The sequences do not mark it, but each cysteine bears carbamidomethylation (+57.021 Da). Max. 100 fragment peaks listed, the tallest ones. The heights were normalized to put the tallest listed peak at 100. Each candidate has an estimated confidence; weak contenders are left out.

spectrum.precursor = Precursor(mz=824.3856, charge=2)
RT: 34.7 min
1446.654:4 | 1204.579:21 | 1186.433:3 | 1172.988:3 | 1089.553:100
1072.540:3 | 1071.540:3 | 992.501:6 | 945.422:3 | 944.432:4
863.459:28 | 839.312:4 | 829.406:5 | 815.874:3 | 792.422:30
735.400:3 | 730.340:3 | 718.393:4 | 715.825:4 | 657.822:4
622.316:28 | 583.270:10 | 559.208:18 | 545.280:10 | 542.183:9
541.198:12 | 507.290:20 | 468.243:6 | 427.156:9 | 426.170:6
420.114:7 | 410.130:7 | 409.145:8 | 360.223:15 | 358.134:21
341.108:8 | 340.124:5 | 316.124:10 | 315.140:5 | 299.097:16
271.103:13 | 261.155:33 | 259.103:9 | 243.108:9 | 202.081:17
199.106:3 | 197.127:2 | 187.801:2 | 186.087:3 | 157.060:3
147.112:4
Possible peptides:
- SNGGQDPEAGIDFVNK: 0.99
Theoretical neutral mass: 1646.7536 Da
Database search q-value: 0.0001
Taxon: Mycolicibacterium smegmatis
Marked peaks:
y1: 147.112
y2: 261.155
y3: 360.223
y4: 507.290
y5: 622.316
y6: 735.400
y7: 792.422
y8: 863.459
y9: 992.501
y10: 1089.553
y10^2+: 545.280
y11: 1204.579
b2: 202.081
b3: 259.103
b4: 316.124
b6: 559.208
y10-H2O: 1071.540
y12-H2O^2+: 657.822
b4-NH3: 299.097
b5-H2O: 426.170
b5-NH3: 427.156
b6-H2O: 541.198
b6-NH3: 542.183
b9-NH3: 839.312
parent-NH3^2+: 815.874
int. GQ: 186.087
int. GGQ: 243.108
int. GGQD: 358.134
int. PEAGI: 468.243
int. PEAGID: 583.270
y10-H2O isotope: 1072.540

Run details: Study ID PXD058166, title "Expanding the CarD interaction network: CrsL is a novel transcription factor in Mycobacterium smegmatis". The sample material stems from Mycolicibacterium smegmatis. Sample conditions: material: cells; genotype: ApeB-FLAG; treatment: anhydrotetracycline induction; dose: 10 ng/mL anhydrotetracycline; time: stationary phase (24 h); medium: Middlebrook 7H9 with 0.2% glycerol and 0.05% Tween 80; extract: anti-FLAG immunoprecipitation eluate. Enzyme: trypsin. Mass spectrometer Orbitrap Fusion Lumos, fragmentation HCD.